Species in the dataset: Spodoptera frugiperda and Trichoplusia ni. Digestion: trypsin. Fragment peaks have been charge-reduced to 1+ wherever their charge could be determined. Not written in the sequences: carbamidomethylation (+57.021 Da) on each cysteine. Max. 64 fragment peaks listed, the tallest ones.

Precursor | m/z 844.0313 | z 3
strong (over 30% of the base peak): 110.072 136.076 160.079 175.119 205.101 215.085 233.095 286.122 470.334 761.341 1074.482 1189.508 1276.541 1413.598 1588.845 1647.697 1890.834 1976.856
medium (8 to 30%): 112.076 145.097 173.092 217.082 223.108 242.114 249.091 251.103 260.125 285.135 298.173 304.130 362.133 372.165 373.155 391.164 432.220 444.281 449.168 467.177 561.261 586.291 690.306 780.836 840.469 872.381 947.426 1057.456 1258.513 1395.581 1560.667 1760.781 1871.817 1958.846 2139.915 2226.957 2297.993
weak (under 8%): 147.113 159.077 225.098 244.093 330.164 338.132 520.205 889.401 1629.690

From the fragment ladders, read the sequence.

The uncharged mass of the precursor at m/z 844.0313 (3+) is 2529.072 Da.

Here is the y series, read from the C-terminus and starting from water plus a proton (19.018):
y1 175.119: +156.101 = R
y3 432.220: +257.101 = perhaps A + W, or C(+57.02) + P, or E + Q (order unknown)
y4 561.261: +129.041 = E
y5 690.306: +129.045 = E
y6 761.341: +71.035 = A
y7 889.401: +128.060 = Q
y9 1074.482: +185.081 = perhaps A + N, or G + Q (order unknown)
y10 1189.508: +115.026 = D
y11 1276.541: +87.033 = S
y12 1413.598: +137.057 = H
y13 1560.667: +147.069 = F
y14 1647.697: +87.030 = S
y15 1760.781: +113.084 = L/I
y17 1976.856: +216.075 = perhaps D + T, or E + S (order unknown)
y18 2139.915: +163.059 = Y
y20 2297.993: +158.078 = perhaps A + S, or G + T (order unknown)
Remaining mass between the last y ion and MH+: 232.09 = perhaps M + T (order unknown)

b-ion series, N-terminus onward, starting at 1.007 (a proton):
b2 233.095: +232.088 = perhaps M + T (order unknown)
b3 304.130: +71.035 = A
b4 391.164: +87.034 = S

Combined: <232.088>ASY<216.075>LSFHSD<185.081>QAEE<257.101>R. These steps give only the mass of each gap. I and L are not distinguished.

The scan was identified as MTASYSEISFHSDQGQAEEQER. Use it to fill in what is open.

- MT: calculated 232.088, observed 232.088
- SE: calculated 216.075, observed 216.075
- QG: calculated 185.080, observed 185.081
- QE: calculated 257.101, observed 257.101
Whole peptide: calculated 2529.071 Da, measured 2529.072.

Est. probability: 99%
Ions assigned: 110.072 H immonium | 136.076 Y immonium | 145.097 int(TA-CO) | 159.077 int(AS) | 173.092 int(TA) | 175.119 y1 | 205.101 a2 | 215.085 b2-H2O | 217.082 int(SE) | 223.108 int(SY-CO) | 225.098 int(HS) | 233.095 b2 | 242.114 int(TAS-H2O) | 244.093 int(DQ) | 251.103 int(SY) | 260.125 int(TAS) | 285.135 int(FH) | 286.122 b3-H2O | 304.130 b3 | 330.164 int(SEI) | 338.132 int(SYS) | 372.165 int(SFH) | 373.155 b4-H2O | 391.164 b4 | 432.220 y3 | 467.177 int(SYSE) | 561.261 y4 | 690.306 y5 | 761.341 y6 | 780.836 y13++ | 872.381 y7-NH3 | 889.401 y7 | 1057.456 y9-NH3 | 1074.482 y9 | 1189.508 y10 | 1276.541 y11 | 1395.581 y12-H2O | 1413.598 y12 | 1560.667 y13 | 1629.690 y14-H2O | 1647.697 y14 | 1760.781 y15 | 1871.817 y16-H2O | 1958.846 y17-H2O | 1976.856 y17 | 2139.915 y18 | 2297.993 y20